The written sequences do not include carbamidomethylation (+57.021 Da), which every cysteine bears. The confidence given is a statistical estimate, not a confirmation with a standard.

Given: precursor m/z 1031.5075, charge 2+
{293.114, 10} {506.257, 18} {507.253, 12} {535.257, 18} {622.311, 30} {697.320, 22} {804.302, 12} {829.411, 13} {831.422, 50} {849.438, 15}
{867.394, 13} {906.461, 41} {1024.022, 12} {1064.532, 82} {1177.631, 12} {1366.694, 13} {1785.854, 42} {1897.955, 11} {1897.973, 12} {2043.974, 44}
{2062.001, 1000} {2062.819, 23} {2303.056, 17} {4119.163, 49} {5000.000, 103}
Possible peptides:
1) YLQEYTSLGTGGGIYHFR | very likely, 90%
Modifications: none
Mass error: +2.4 ppm
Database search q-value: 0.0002
Ion assignments:
{293.114, 10} [?] {506.257, 18} [?] {507.253, 12} [?] {535.257, 18} [?] {622.311, 30} [y4] {697.320, 22} [b5] {804.302, 12} [?] {829.411, 13} [y15++] {831.422, 50} [?] {849.438, 15} [y7]
{867.394, 13} [b7-H2O] {906.461, 41} [y8] {1024.022, 12} [?] {1064.532, 82} [y10] {1177.631, 12} [?] {1366.694, 13} [?] {1785.854, 42} [y16] {1897.955, 11} [?] {1897.973, 12} [?] {2043.974, 44} [?]
{2062.001, 1000} [p] {2062.819, 23} [?] {2303.056, 17} [?] {4119.163, 49} [?] {5000.000, 103} [?]

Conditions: Organism(s): Adineta vaga. Experimental condition: material: whole animal soluble protein extract. Digestion protease: trypsin. Instrument of acquisition: timsTOF Pro.